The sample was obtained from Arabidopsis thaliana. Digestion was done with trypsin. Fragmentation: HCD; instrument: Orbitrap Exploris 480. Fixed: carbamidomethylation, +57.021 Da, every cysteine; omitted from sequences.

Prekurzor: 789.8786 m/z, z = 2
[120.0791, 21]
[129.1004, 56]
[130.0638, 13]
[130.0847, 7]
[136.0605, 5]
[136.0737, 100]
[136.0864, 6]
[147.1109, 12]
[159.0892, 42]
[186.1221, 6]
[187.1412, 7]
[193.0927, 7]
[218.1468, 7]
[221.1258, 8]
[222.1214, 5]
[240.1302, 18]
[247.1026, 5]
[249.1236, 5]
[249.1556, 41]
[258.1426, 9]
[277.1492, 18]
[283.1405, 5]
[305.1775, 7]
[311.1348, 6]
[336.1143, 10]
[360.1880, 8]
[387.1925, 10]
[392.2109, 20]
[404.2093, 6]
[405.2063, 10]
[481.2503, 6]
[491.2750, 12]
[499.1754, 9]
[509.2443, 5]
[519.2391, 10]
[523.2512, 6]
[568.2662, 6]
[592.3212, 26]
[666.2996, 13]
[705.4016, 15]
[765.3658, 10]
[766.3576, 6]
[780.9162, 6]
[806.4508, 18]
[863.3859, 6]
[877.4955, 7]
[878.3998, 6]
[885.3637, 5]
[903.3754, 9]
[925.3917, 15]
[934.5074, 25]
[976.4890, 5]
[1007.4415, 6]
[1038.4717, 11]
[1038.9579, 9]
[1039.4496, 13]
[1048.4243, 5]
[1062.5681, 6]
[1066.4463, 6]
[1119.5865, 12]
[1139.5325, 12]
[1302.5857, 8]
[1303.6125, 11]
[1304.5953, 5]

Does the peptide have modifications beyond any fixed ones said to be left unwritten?
No.

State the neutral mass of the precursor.
Neutral mass: 1577.743 Da; formula: (m/z − 1.00728) × 2.

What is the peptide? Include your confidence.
{"YLYTLCVFDQEK": "99%"}

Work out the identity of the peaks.
Imm-F at 120.08, y(1)-18 at 129.10, y(1)-17 at 130.08, Imm-Y at 136.07, y(1) at 147.11, a(2) at 249.16, y(2)-18 at 258.14, b(2) at 277.15, y(3) at 404.21, y(4) at 519.24, b(4)-18 at 523.25, y(5) at 666.30, y(6) at 765.37, y(7) at 925.39, y(8) at 1038.47, y(9) at 1139.53, y(10) at 1302.59, b(10) at 1303.61